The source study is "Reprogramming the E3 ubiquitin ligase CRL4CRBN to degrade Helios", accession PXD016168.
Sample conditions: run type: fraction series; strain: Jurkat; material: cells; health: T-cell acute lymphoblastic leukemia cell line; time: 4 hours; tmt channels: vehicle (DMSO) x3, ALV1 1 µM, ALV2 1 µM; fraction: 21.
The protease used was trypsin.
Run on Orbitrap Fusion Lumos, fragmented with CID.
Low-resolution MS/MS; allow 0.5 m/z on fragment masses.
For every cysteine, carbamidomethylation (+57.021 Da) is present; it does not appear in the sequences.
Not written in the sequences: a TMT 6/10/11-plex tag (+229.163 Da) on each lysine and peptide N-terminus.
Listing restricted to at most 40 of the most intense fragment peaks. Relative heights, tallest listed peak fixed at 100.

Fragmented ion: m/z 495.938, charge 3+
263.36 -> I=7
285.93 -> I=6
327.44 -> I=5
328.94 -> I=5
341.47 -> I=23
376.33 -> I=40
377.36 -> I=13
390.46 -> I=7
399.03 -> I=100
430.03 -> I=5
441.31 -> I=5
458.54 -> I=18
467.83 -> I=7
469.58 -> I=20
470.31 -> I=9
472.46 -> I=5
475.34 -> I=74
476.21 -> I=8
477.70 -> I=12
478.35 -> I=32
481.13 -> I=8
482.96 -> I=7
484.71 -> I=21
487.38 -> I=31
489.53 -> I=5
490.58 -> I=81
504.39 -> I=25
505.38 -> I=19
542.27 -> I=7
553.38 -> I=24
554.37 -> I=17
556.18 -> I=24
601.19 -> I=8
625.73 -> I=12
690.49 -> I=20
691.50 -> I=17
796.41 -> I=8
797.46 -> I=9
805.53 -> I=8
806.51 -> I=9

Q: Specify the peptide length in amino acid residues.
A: 7 residues long.

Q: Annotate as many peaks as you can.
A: b(3)++ at 341.47, y(1) at 376.33, y(1) 13C at 377.36, b(4)++ at 399.03, b(5)-H2O++ at 482.96, y(2)-NH3 at 487.38, y(2) at 504.39, b(2) at 553.38, b(6)++ at 556.18, y(3) at 690.49, b(4) at 796.41, y(4) at 805.53

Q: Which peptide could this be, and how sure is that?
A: WHQDWQK
Posterior probability: 99%
Lower-ranked matches: nothing close

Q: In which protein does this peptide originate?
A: Arylsulfatase K (ARSK, Q6UWY0), residues 508 to 514.

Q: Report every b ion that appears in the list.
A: b2, b3, b4 and b6.

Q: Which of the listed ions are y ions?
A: y1, y2, y3 and y4.

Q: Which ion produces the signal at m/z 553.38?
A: Peak m/z 553.38 -> b(2): the first 2 residues (WH), charge 1+.